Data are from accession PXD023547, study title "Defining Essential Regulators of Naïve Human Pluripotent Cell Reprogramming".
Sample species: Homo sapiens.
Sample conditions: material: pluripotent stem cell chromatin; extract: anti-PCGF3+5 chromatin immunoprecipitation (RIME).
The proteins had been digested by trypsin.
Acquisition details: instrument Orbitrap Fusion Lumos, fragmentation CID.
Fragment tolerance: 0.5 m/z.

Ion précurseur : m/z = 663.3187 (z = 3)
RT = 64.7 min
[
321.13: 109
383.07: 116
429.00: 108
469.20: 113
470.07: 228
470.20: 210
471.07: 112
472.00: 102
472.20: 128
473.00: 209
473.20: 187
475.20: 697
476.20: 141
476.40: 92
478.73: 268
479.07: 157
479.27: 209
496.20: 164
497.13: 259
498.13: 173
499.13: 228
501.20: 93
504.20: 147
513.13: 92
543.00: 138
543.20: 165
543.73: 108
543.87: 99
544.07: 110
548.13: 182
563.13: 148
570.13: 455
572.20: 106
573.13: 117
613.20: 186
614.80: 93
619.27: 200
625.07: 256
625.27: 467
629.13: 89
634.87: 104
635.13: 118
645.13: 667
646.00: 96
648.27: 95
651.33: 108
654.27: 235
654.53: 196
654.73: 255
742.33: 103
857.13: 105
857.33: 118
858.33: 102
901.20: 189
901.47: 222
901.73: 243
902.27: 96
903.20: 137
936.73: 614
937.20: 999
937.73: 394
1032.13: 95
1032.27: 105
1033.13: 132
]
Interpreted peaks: 903.20 (y10); 1032.27 (y11); 475.20 (b2); 742.33 (b5); 901.73 (b16^2); 937.20 (b17^2); 476.20 (b2 M+1)
Proposed peptide: (+304.21)-GIPGLDVEDDEEGGGGAP (high, 90%)
Monoisotopic mass: 1986.9343 Da | Explained intensity: 19% | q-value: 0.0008 | Protein: A-kinase anchor protein 8-like (AKAP8L, Q9ULX6) | Residues: 629-646